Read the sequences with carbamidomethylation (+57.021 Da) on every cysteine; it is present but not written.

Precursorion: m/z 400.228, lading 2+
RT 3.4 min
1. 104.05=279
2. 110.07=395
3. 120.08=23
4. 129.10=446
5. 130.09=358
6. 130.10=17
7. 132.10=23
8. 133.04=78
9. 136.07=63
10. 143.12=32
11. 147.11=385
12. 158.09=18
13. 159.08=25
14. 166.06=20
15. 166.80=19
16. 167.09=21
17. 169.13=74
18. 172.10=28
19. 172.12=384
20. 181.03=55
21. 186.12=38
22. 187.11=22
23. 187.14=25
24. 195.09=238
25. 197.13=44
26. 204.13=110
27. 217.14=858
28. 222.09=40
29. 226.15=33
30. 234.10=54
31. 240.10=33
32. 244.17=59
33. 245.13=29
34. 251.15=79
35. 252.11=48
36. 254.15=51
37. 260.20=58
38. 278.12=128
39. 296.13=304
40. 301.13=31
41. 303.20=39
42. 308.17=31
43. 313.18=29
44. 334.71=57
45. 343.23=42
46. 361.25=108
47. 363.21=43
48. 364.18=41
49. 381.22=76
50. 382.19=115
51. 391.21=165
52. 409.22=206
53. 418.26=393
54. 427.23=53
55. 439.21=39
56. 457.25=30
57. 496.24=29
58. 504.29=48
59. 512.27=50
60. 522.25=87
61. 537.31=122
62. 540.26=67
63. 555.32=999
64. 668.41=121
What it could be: {"MIHGTIK": "99%"}
Molecular formula: C35H62N10O9S | Theoretical neutral mass: 798.4422 Da | Share of listed intensity explained: 76% | Backbone bonds with an ion: 6 of 6 | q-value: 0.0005 | Neutral mass: 798.441 Da
Ion assignments: 147.11 -> y1; 260.20 -> y2; 361.25 -> y3; 418.26 -> y4; 555.32 -> y5; 668.41 -> y6; 334.71 -> y6(2+); 245.13 -> b2; 382.19 -> b3; 439.21 -> b4; 540.26 -> b5; 129.10 -> y1-H2O; 130.09 -> y1-NH3; 343.23 -> y3-H2O; 537.31 -> y5-H2O; 364.18 -> b3-H2O; 522.25 -> b5-H2O; 217.14 -> a2; 512.27 -> a5; 159.08 -> internal GT; 167.09 -> internal HG-CO; 195.09 -> internal HG; 251.15 -> internal IH; 278.12 -> internal HGT-H2O; 296.13 -> internal HGT; 308.17 -> internal IHG; 409.22 -> internal IHGT; 104.05 -> immonium M; 110.07 -> immonium H; 130.10 -> y1-H2O 13C

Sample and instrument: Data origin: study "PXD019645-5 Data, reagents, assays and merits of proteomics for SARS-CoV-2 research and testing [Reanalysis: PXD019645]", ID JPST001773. Cleavage enzyme: trypsin. Spectra from Orbitrap Fusion Lumos.